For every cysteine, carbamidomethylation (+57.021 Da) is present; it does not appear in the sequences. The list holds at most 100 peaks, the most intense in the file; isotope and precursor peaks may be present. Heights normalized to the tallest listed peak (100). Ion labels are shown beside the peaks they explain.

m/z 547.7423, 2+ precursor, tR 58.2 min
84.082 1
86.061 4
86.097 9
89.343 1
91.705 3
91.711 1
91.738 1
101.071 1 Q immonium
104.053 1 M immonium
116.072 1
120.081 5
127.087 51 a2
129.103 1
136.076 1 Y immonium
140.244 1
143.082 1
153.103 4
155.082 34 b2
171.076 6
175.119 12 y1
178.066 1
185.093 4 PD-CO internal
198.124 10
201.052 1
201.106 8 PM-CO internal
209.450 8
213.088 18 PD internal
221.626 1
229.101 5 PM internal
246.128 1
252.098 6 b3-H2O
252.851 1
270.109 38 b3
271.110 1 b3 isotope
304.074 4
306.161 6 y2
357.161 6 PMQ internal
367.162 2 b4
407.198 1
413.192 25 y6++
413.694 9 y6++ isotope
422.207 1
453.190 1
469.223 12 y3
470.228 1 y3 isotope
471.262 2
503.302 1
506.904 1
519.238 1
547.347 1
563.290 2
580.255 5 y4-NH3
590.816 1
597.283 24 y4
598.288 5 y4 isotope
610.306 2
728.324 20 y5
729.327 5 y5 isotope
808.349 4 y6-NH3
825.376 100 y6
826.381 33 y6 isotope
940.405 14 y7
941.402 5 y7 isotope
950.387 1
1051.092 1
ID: GPDPMQYMR
ID confidence: 99%
Calculated mass: 1093.4685 Da
Precursor error: +1.4 ppm
Intensity explained: 84%
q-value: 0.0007
From protein: Collagen alpha-1(II) chain (Col2a1, P28481)
Organism: Mus musculus

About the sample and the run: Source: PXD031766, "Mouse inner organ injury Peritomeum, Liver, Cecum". The specimen is from Mus musculus. Conditions of this sample: strain: C57BL/6J; genotype: wild type; material: peritoneum; site: original labeled patch; treatment: surface matrix labeling with NHS-biotin and distant injury; time: 24 hours post injury; extract: streptavidin pulldown of biotin-labeled matrix. Proteins were subjected to digestion with trypsin. Note that the data were acquired on Q Exactive HF with HCD fragmentation.